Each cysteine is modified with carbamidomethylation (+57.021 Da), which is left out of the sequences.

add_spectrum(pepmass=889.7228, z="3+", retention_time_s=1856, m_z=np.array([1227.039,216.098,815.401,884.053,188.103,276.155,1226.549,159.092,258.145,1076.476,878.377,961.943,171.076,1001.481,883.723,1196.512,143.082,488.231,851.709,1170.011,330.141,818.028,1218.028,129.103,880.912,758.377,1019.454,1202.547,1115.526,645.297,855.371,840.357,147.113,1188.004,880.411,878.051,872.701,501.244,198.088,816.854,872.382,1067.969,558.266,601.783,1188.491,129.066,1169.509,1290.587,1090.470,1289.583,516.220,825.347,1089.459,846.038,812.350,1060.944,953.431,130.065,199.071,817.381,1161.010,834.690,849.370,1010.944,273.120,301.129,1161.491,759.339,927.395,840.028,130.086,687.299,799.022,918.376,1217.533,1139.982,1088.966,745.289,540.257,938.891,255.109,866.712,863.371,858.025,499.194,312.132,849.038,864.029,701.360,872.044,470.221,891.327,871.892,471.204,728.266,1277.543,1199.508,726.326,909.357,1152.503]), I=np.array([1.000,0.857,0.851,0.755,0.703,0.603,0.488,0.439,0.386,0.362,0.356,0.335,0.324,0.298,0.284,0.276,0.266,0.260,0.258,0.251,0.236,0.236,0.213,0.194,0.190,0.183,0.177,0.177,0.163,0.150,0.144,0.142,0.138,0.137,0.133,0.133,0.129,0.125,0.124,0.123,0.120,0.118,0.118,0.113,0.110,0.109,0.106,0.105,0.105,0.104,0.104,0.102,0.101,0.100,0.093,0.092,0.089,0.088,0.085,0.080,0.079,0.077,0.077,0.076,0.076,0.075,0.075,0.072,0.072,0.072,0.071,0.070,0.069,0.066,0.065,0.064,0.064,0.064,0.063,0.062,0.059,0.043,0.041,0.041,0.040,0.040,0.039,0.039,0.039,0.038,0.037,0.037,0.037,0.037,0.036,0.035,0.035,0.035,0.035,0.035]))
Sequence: NTGGWNDYKNNNSSNWGGGRPDEK, 0.99
Formula: C111H159N37O41; Calculated monoisotopic mass: 2666.1494 Da; Precursor error: -1.1 ppm; Intensity explained: 72%; Cleavages seen: 19 of 23
What each peak is:
mz,ion
216.098,b2+
815.401,y8+
884.053,prec-NH3+++
188.103,a2+
276.155,y2+
1226.549,y22++
159.092,Imm-W
258.145,y2-H2O+
1076.476,y19++
961.943,y17++
1001.481,y9+
883.723,prec-H2O+++
1196.512,b22++
488.231,y4+
851.709,y23+++
1170.011,y20++ M+1
330.141,b4+
818.028,y22+++
1218.028,y22-NH3++
129.103,y1-H2O+
880.912,y16++ M+1
758.377,y7+
1019.454,y18++
1202.547,y11+
1115.526,y10+
645.297,y12++
147.113,y1+
1188.004,b22-NH3++
880.411,y16++
501.244,y9++
198.088,b2-H2O+
1067.969,y19-NH3++
558.266,y10++
601.783,y11++
1169.509,y20++
1290.587,y12+ M+1
1090.470,b20++
1289.583,y12+
516.220,b5+
953.431,y17-NH3++
199.071,b2-NH3+
1161.010,y20-NH3++
1010.944,y18-NH3++
273.120,b3+
301.129,WN internal
759.339,y14++
130.086,y1-NH3+
799.022,y21+++
918.376,b16-NH3++
1217.533,y22-H2O++
745.289,b7+
255.109,b3-H2O+
499.194,b5-NH3+
312.132,b4-H2O+
701.360,y6+
470.221,y4-H2O+
891.327,b8-NH3+
871.892,y16-NH3++
471.204,y4-NH3+
728.266,b7-NH3+

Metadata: Organism: Homo sapiens. Conditions of this sample: strain: HEK293T; medium: DMEM with 10% fetal calf serum and 2 mM glutamine; method: Q Exactive, HCD, label-free. Digestion enzyme: trypsin. The experiment used HCD for fragmentation.